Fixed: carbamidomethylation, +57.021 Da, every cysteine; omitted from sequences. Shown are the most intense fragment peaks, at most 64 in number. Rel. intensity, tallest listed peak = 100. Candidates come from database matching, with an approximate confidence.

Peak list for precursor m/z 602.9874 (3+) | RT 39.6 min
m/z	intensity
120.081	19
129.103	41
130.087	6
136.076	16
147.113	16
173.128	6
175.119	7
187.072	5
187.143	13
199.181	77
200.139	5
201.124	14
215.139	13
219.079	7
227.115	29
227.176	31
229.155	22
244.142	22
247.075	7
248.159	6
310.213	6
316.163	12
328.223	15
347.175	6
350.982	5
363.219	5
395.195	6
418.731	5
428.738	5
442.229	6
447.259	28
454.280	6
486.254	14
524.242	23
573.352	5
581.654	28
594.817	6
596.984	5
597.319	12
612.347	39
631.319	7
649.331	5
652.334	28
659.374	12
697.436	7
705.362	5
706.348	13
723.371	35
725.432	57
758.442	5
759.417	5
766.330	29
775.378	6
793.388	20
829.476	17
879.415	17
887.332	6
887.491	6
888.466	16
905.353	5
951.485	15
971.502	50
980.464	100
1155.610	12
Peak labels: 147.11 y1 +K, 248.16 y2 +T, 395.20 y3 +M(ox), 524.24 y4 +E, 652.33 y5 +K, 723.37 y6 +A, 418.73 y7++ +L, 951.49 y8 +D, 244.14 b2 +SR, 454.28 b4 +PL, 612.35 b6 +TG, 725.43 b7 +L, 363.22 b7++, 428.74 b8++ +M, 971.50 b9 +D, 486.25 b9++, 1155.61 b11 +LA, 129.10 y1-H2O, 130.09 y1-NH3, 659.37 y6-CH4SO, 705.36 y6-H2O, 706.35 y6-NH3, 227.12 b2-NH3, 697.44 a7, 581.65 parent-CH4SO+++, 596.98 parent-H2O+++, 597.32 parent-NH3+++
Candidate: SRPLTGLMDLAKEM(ox)TK (99%)
Modifications: oxidation on M14 | Formula: C76H135N21O25S2 | Theoretical neutral mass: 1805.9379 Da | Matched intensity: 47% | Bond coverage: 12 of 15 | From protein: Tubulinyl-Tyr carboxypeptidase 1 (VASH1, Q7L8A9) | Taxon: Homo sapiens | Precursor neutral mass: 1805.940 Da | Order not shown by the fragments: S1-R2, P3-L4, T5-G6

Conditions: Derived from Homo sapiens. Digest: trypsin. Fragmentation = HCD.